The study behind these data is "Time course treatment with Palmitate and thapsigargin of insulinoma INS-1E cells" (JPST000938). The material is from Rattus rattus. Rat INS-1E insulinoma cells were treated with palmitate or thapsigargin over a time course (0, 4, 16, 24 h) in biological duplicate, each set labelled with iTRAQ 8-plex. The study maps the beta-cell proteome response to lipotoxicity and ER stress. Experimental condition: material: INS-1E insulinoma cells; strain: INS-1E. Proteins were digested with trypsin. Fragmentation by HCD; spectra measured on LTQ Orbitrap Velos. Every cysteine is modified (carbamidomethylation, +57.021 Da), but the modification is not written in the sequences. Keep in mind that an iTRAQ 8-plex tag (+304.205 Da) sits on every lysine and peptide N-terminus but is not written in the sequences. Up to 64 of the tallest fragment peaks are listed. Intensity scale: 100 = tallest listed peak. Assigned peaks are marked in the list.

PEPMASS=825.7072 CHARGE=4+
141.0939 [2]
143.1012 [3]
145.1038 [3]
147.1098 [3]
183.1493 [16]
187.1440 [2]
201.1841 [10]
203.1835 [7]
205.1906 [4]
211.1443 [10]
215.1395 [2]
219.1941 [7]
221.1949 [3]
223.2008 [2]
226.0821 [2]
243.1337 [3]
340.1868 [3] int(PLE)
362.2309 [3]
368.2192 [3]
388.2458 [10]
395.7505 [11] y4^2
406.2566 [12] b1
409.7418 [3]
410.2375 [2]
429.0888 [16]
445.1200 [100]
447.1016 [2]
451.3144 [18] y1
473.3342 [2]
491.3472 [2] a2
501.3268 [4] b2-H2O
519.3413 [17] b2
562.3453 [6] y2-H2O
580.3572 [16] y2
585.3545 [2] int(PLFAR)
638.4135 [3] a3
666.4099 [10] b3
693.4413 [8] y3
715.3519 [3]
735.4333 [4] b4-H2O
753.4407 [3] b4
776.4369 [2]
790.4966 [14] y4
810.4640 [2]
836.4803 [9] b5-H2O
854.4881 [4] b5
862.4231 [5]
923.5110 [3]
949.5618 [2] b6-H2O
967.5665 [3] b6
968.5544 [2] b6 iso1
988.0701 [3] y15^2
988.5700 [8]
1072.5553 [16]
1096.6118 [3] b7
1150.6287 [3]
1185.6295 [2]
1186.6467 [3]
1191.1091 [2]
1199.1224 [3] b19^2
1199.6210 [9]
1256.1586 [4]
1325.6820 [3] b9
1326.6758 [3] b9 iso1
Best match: TIFSTLENDPLFARPFGADLPLEK [99%]
Modified residues: only the fixed ones
Formula: C139[13C]14H239N35[15N]2O43
Theoretical neutral mass: 3298.8063 Da
Matched intensity: 37%
Cleavages seen: 13 of 23